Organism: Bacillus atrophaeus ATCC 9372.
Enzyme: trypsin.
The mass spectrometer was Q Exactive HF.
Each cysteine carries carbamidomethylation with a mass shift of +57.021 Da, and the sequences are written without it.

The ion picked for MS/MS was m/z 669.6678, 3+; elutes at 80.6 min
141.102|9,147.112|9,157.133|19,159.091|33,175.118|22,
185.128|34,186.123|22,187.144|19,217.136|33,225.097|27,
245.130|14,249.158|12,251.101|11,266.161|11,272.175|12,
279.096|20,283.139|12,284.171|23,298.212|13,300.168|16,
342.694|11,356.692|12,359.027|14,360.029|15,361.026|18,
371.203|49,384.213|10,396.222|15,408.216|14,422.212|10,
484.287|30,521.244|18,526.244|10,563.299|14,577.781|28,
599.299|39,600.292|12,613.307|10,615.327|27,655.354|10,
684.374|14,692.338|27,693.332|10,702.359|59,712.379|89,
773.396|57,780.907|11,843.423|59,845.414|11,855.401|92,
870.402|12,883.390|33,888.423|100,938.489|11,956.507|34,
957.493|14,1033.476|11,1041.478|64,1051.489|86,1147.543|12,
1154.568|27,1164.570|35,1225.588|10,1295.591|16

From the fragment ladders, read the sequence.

At charge 3+, a precursor m/z of 669.6678 gives a neutral mass of 2005.982 Da.

The y ions, taken from the C-terminus, build up from water plus a proton (19.018):
y1 147.112: +128.094 = K
y2 284.171: +137.059 = H
y3 371.203: +87.032 = S
y4 484.287: +113.084 = L/I
y5 615.327: +131.040 = M
y6 702.359: +87.032 = S
y7 773.396: +71.037 = A
y8 888.423: +115.027 = D
y9 1051.489: +163.066 = Y
y10 1164.570: +113.081 = L/I
Last y ion to whole peptide (MH+): 842.42 = an unresolved gap

Take a proton (1.007) as the start and read the b series from the N-terminus:
b ion 599.299: +598.292 = an unresolved gap
b ion 712.379: +113.080 = L/I
b ion 843.423: +131.044 = M
b ion 956.507: +113.084 = L/I

So far the sequence reads (598.292 Da)LMLYDASMLSHK, with masses in place of the unread parts. Leu and Ile weigh the same, so both are written L.

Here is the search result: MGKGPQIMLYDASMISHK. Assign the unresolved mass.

MGKGPQ weighs 598.290, for the gap of 598.292.
Peptide mass: 2005.979 Da (calculated).

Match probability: 99%
Identified fragments:
  147.112 y1
  284.171 y2
  371.203 y3
  484.287 y4
  615.327 y5
  702.359 y6
  773.396 y7
  888.423 y8
  1051.489 y9
  526.244 y9++
  1164.570 y10
  599.299 b6
  712.379 b7
  356.692 b7++
  843.423 b8
  422.212 b8++
  956.507 b9
  266.161 y2-H2O
  870.402 y8-H2O
  1033.476 y9-H2O
  1147.543 y10-NH3
  186.123 int(GK)
  217.136 int(IM-CO)
  225.097 int(SH)
  245.130 int(IM)
  251.101 int(YD-CO)
  279.096 int(YD)
  283.139 int(GPQ)
  396.222 int(GPQI)